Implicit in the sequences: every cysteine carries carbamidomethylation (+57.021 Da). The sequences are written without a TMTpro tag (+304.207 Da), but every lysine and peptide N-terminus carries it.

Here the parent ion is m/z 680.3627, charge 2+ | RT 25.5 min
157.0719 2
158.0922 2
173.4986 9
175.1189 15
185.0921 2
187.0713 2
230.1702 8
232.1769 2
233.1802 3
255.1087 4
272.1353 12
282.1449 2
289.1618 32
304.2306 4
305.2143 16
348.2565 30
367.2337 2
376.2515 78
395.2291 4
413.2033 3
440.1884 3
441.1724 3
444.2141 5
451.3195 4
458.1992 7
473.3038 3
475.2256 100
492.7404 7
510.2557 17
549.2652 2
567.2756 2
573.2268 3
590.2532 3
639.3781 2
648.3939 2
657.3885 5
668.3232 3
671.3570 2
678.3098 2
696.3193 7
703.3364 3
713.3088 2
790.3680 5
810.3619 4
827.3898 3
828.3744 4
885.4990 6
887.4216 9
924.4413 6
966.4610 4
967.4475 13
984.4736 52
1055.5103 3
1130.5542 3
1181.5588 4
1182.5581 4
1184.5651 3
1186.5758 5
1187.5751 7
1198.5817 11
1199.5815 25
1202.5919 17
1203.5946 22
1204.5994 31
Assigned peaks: y1-NH3 at 158.0922 | y1 at 175.1189 | int. PS at 185.0921 | int. GE at 187.0713 | y2-NH3 at 272.1353 | int. PPS at 282.1449 | y2 at 289.1618 | tag ion at 305.2143 | a1 at 348.2565 | b1 at 376.2515 | int. PPSL at 395.2291 | int. PSLD at 413.2033 | y8^2+ at 444.2141 | y4-NH3 at 458.1992 | b2 at 473.3038 | y4 at 475.2256 | y9^2+ at 492.7404 | int. PPSLD at 510.2557 | int. PPSLDG at 567.2756 | y5-NH3 at 573.2268 | y5 at 590.2532 | b4-H2O at 639.3781 | b4 at 657.3885 | p-H2O^2+ at 671.3570 | y6 at 703.3364 | y7 at 790.3680 | b6 at 885.4990 | y8 at 887.4216 | y9-H2O at 966.4610 | y9-NH3 at 967.4475 | y9 at 984.4736
Assignment: APPSLDGENR
Certainty: 0.99
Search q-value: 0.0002 | From protein: Rho guanine nucleotide exchange factor 11 (Arhgef11, Q9ES67) | Residues: 1173-1182 | Protein's organism: Rattus norvegicus | Observed mass: 1358.711 Da | Order not shown by the fragments: G7-E8

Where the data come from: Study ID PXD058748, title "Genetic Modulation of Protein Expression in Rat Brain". Origin (species): Rattus norvegicus. Experimental condition: material: whole brain. Digested with trypsin. Run on Orbitrap Fusion, fragmented with HCD.